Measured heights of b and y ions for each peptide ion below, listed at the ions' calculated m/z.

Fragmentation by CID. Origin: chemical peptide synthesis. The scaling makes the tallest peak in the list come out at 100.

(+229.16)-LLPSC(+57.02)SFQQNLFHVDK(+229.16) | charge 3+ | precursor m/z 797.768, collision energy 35
343.254;29 b1
364.219;29 y4 2+
376.276;94 y1
437.753;12 y5 2+
456.338;65 b2
491.303;71 y2
494.295;6 y6 2+
551.316;18 y7 2+
590.371;82 y3
640.423;18 b4
679.375;12 y9 2+
727.430;100 y4
752.909;12 y10 2+
800.454;6 b5
874.498;59 y5
876.440;12 y12 2+
887.486;35 b6
901.466;88 b13 2+
919.956;12 y13 2+
951.001;65 b14 2+
968.483;53 y14 2+
987.582;12 y6
1008.514;65 b15 2+
1025.025;18 y15 2+
1034.554;24 b7
1101.625;18 y7
1162.613;29 b8
1229.684;6 y8
1290.671;12 b9
1404.714;6 b10
1517.798;12 b11
1664.867;18 b12

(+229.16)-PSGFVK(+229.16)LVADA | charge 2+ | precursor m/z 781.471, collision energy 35
414.255;1 b2
471.276;1 b3
537.839;11 b6 2+
594.381;14 b7 2+
618.345;3 b4
643.915;23 b8 2+
679.434;14 b9 2+
717.413;3 b5
736.948;100 b10 2+
845.529;3 y6
944.598;2 y7
1148.688;1 y9

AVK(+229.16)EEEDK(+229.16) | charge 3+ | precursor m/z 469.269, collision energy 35
171.113;10 b2
246.155;5 y2 2+
264.689;6 b3 2+
310.676;3 y3 2+
329.210;12 b4 2+
375.198;10 y4 2+
376.276;41 y1
393.732;38 b5 2+
439.719;19 y5 2+
458.253;25 b6 2+
491.303;79 y2
515.766;18 b7 2+
528.371;32 b3
618.348;100 y6 2+
620.345;97 y3
657.413;15 b4
667.882;2 y7 2+
749.388;14 y4
786.456;6 b5
878.430;2 y5

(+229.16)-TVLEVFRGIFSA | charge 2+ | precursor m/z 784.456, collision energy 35
324.155;5 y3
325.685;1 y6 2+
331.218;26 b1
430.286;46 b2
437.239;1 y4
448.753;1 y8 2+
494.261;2 y5
513.274;5 y9 2+
537.829;75 b7 2+
543.370;40 b3
566.340;15 b8 2+
569.816;8 y10 2+
619.351;19 y11 2+
622.882;35 b9 2+
650.362;21 y6
672.413;100 b4
696.416;75 b10 2+
739.932;59 b11 2+
771.481;46 b5
797.430;24 y7
896.499;75 y8
918.550;31 b6
1025.542;52 y9
1074.651;14 b7
1138.625;71 y10
1237.694;52 y11
1244.756;14 b9
1391.825;5 b10

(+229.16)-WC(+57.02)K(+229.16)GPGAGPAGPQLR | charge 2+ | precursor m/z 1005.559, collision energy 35
416.262;32 y3
513.314;18 y4
570.336;45 y5
576.280;18 b2
608.339;5 b7 2+
636.850;14 b8 2+
641.373;9 y6
717.923;23 y13 2+
720.895;36 b10 2+
738.426;55 y7
749.405;36 b11 2+
795.447;95 y8
797.932;64 b12 2+
861.961;45 b13 2+
866.484;27 y9
918.503;82 b14 2+
923.506;27 y10
933.538;77 b3
990.560;45 b4
1020.559;59 y11
1077.580;95 y12
1144.634;27 b6
1215.671;100 b7
1272.692;77 b8
1369.745;5 b9
1434.838;45 y13
1440.782;64 b10
1497.804;50 b11
1594.869;45 y14
1722.915;14 b13
1835.999;41 b14

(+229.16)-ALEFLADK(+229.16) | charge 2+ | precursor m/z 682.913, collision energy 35
301.207;21 b1
376.276;89 y1
414.291;21 b2
491.303;17 y2
543.334;61 b3
562.340;36 y3
675.424;16 y4
690.402;30 b4
803.486;40 b5
822.492;52 y5
874.524;23 b6
951.535;29 y6
989.551;100 b7
1064.619;27 y7